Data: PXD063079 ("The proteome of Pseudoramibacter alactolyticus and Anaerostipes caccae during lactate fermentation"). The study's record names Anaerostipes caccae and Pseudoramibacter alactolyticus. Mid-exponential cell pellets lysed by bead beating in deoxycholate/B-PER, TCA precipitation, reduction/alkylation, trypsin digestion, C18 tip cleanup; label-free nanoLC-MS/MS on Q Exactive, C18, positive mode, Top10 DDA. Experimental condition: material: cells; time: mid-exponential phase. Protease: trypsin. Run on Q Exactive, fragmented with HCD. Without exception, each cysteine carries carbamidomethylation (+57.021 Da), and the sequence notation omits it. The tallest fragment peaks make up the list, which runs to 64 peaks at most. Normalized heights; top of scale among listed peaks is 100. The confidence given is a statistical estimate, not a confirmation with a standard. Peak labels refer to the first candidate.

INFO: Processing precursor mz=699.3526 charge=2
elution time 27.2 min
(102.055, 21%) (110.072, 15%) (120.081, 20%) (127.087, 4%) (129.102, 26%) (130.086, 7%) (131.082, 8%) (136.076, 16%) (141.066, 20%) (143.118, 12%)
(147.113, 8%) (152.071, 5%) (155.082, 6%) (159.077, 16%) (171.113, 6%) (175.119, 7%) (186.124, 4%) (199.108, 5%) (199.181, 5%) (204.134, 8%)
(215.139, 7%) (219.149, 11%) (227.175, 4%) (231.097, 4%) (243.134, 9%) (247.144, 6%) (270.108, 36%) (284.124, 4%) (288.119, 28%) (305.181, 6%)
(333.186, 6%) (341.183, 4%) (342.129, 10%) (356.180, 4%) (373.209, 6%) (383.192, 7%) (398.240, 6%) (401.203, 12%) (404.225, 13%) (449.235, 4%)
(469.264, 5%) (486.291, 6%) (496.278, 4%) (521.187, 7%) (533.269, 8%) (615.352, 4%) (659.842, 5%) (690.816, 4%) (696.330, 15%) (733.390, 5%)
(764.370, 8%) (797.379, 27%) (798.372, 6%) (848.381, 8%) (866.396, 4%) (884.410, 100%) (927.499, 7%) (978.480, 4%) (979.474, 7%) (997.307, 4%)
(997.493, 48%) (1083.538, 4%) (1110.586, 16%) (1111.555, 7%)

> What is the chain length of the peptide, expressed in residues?
It has 13 residues.

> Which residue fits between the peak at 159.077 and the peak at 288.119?
The difference is 129.042, which corresponds to glutamate (E), residue mass 129.043.

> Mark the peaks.
immonium E (102.055); a2 (131.082); immonium Y (136.076); b2-18 (141.066); b2 (159.077); y1 (175.119); internal LL-28 (199.181); internal EL-28 (215.139); internal LL (227.175); internal TE (231.097); internal EL (243.134); b3-18 (270.108); b3 (288.119); y3 (333.186); a4 (373.209); b4-18 (383.192); b4 (401.203); y4 (404.225); b5-18 (496.278); y5 (533.269); y6 (696.330); y7 (797.379); y8-18 (866.396); y8 (884.410); y9 (997.493); y10 (1110.586)

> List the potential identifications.
GTELLSTYEAGTR, probability 0.99